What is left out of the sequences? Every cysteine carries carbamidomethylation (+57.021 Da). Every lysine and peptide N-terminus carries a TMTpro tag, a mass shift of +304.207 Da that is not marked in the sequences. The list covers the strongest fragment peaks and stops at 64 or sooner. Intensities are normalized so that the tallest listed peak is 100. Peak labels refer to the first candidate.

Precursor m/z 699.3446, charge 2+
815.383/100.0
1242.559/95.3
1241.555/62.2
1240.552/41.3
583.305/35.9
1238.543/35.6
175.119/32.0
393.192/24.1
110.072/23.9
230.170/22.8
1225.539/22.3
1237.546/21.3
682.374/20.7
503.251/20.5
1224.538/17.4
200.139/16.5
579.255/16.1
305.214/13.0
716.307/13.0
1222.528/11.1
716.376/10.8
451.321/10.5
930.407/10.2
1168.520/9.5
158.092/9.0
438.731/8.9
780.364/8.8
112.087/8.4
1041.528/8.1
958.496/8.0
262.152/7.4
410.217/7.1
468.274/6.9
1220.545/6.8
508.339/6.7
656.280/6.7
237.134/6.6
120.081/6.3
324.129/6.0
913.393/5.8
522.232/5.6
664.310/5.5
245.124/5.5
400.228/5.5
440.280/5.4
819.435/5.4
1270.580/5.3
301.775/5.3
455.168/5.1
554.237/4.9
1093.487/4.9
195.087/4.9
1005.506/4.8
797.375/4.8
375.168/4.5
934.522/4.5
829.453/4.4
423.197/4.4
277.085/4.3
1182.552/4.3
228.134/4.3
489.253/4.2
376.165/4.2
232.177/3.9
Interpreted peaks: {"y1 +R": 175.12, "y2 +S": 262.15, "y3 +M": 393.19, "y4 +E": 522.23, "y5 +G": 579.26, "y6 +H": 716.31, "y7 +V": 815.38, "y8 +D": 930.41, "b1 +Y": 468.27, "b2 +D": 583.31, "b3 +V": 682.37, "b4 +H": 819.44, "b4 2+": 410.22, "b5 2+ +G": 438.73, "b6 +E": 1005.51, "b6 2+": 503.25, "y1-NH3": 158.09, "y2-NH3": 245.12, "y3-NH3": 376.17, "y7-H2O": 797.38, "y8-NH3": 913.39, "a1": 440.28, "internal HG": 195.09, "internal VH": 237.13, "internal HGE": 324.13, "internal VHGE": 423.20, "internal HGEM": 455.17, "imm H": 110.07, "imm R-NH3": 112.09, "whole tag": 305.21}
Peptide candidates:
* YDVHGEMSR [99%]
Modifications: only the fixed ones | Molecular formula: C53[13C]7H93N15[15N]2O19S | Calculated monoisotopic mass: 1396.6730 Da | Mass error: +1.2 ppm | Bonds covered: 8 of 8 | Order taken from the database: none

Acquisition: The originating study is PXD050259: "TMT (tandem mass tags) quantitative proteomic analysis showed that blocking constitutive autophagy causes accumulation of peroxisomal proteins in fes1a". The material is from Arabidopsis thaliana. Nine-day-old seedlings were lysed in SDT buffer, digested with trypsin by FASP, and 100 µg peptides per sample were TMT-labelled. The pooled peptides were fractionated and analysed by LC-MS/MS on a Q Exactive HF. Experimental condition: material: seedlings; medium: MS solid medium. The proteins had been digested by trypsin. Which instrument and fragmentation? Q Exactive HF and HCD.